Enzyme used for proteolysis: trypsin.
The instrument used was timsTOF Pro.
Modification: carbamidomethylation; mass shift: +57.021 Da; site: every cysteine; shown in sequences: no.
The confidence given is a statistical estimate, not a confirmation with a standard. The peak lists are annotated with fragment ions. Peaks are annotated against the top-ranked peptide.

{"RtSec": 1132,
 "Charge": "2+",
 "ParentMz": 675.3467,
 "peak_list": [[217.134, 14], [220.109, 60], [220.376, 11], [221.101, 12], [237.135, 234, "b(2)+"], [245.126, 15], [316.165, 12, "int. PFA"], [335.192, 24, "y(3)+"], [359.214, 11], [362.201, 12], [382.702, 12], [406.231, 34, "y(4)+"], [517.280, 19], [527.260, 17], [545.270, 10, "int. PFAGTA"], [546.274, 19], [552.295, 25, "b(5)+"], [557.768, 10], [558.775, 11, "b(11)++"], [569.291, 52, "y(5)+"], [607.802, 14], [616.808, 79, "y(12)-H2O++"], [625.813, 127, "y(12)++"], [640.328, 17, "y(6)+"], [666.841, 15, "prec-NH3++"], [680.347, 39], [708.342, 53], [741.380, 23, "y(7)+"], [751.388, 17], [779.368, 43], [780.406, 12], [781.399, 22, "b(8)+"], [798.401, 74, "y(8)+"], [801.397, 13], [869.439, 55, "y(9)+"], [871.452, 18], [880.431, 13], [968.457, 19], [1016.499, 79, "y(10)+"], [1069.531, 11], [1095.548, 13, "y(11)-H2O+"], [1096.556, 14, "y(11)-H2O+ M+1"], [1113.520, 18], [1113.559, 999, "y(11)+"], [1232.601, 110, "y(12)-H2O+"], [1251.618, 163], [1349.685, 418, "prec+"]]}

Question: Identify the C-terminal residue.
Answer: Lysine (K).

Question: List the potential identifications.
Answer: VHPFAGTAYATSK
Confidence: firm, 99%
Next best: none in contention

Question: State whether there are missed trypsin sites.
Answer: No.